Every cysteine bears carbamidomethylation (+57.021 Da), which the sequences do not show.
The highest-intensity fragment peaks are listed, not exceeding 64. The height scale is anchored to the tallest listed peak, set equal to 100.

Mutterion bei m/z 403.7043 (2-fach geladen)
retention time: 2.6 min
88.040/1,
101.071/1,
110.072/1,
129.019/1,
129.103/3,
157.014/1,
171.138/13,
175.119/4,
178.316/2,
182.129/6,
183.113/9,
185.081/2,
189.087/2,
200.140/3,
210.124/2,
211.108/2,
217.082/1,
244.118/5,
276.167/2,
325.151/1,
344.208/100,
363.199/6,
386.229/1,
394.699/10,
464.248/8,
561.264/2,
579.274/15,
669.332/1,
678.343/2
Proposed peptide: QVDTSTR (almost certain)
Formula: C31H55N11O14
Theoretical neutral mass: 805.3930 Da
Mass error: +1.3 ppm
Share of listed intensity explained: 28%
Backbone bonds with an ion: 6 of 6
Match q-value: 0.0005
From protein: Keratin, type II cytoskeletal 1 (KRT1, P04264)
Species: Homo sapiens
Measured neutral mass: 805.394 Da
Specificity: one end was not made by the enzyme
Peak annotations:
88.040/1 imm D,
101.071/1 a1,
110.072/1 unknown,
129.019/1 unknown,
129.103/3 unknown,
157.014/1 unknown,
171.138/13 unknown,
175.119/4 y1,
178.316/2 unknown,
182.129/6 unknown,
183.113/9 unknown,
185.081/2 unknown,
189.087/2 unknown,
200.140/3 a2,
210.124/2 b2-H2O,
211.108/2 b2-NH3,
217.082/1 unknown,
244.118/5 unknown,
276.167/2 y2,
325.151/1 b3-H2O,
344.208/100 unknown,
363.199/6 y3,
386.229/1 unknown,
394.699/10 precursor-H2O++,
464.248/8 y4,
561.264/2 y5-H2O,
579.274/15 y5,
669.332/1 unknown,
678.343/2 y6

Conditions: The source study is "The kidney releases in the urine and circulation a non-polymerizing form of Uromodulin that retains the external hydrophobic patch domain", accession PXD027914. Taxonomy: Homo sapiens. The study asks whether a non-polymerizing form of uromodulin that keeps the external hydrophobic patch (THP+EHP) exists in urine and serum. Uromodulin was immunoprecipitated from human urine (after removing polymerizing THP) or from serum and digested with trypsin or chymotrypsin to map its C terminus by LC-MS/MS with different fragmentation modes. Sample conditions: method: Orbitrap Fusion Lumos, trypsin digest, EThcD. Protein cleavage by trypsin. Fragmentation by HCD.